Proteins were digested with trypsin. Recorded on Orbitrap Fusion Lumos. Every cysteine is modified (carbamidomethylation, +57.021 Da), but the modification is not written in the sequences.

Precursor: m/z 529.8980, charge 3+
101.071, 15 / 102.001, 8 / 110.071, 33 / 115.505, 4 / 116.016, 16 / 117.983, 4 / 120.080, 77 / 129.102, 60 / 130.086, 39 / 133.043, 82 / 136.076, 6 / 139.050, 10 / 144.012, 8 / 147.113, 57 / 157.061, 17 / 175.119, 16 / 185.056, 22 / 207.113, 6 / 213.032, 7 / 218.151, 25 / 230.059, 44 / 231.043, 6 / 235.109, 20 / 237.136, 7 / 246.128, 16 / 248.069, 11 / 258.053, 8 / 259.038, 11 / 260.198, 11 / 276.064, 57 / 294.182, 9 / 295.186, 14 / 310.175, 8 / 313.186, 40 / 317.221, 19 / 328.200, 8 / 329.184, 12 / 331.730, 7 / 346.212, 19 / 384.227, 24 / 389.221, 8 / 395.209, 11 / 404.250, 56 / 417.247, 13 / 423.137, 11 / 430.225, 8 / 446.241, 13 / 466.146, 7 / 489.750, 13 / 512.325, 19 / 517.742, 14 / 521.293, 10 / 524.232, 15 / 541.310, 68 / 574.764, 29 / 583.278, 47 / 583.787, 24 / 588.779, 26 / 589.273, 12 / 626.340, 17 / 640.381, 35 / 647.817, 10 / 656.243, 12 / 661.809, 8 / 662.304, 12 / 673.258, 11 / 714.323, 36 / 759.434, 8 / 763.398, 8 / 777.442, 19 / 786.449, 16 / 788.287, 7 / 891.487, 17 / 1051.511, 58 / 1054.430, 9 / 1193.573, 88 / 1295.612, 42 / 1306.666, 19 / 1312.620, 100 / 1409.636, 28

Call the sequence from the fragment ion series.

For the precursor at m/z 529.8980 in charge state 3+, the neutral mass is 1586.672 Da.

y series (read from the C-terminus; start 19.018, water plus a proton):
y1 147.113: +128.095 = K
y2 260.198: +113.085 = L/I
y3 317.221: +57.023 = G
y4 404.250: +87.029 = S
y5 541.310: +137.060 = H
y6 640.381: +99.071 = V
y7 777.442: +137.061 = H
y8 891.487: +114.045 = N
y9 1051.511: +160.024 = C(+57.02)
y11 1312.620: +261.109 = a gap, perhaps F + N
Intact peptide (MH+) less the final y ion: 275.06 = a gap, perhaps C(+57.02) + D

Beginning at a proton (1.007), read the b ions from the N-terminus:
b2 276.064: +275.057 = a gap, perhaps C(+57.02) + D
b3 423.137: +147.073 = F

Between the cleavages of b 423.137 and y 1051.511, by the precursor mass: 114.04 = N

Partial sequence: <275.057>FNCNHVHSGLK. Leu and Ile weigh the same, so both are written L.

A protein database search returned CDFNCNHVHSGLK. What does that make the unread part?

- C(+57.02)D: calculated 275.058, observed 275.057
Its calculated mass is 1586.672 Da, and the precursor gives 1586.672.

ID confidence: 0.99
Fragment assignments: y(11) (1312.620); a(1) (133.043); Imm-F (120.080); y(5) (541.310); y(1)-H2O (129.102); y(9) (1051.511); y(1) (147.113); b(2) (276.064); y(4) (404.250); y(10)++ (583.278); y(11)-NH3 (1295.612); y(1)-NH3 (130.086); y(12)++ (714.323); y(6) (640.381); Imm-H (110.071); y(10)-NH3++ (574.764); y(12)-H2O (1409.636); y(3) (317.221); y(7) (777.442); y(8) (891.487); parent-NH3+++ (524.232); y(9)-NH3++ (517.742); y(8)++ (446.241); b(11)-NH3++ (656.243); a(2) (248.069); y(2) (260.198); b(3) (423.137); y(11)-H2O++ (647.817); y(7)++ (389.221); y(7)-H2O (759.434); b(2)-H2O (258.053); internal-HV (237.136); b(7)-NH3++ (466.146)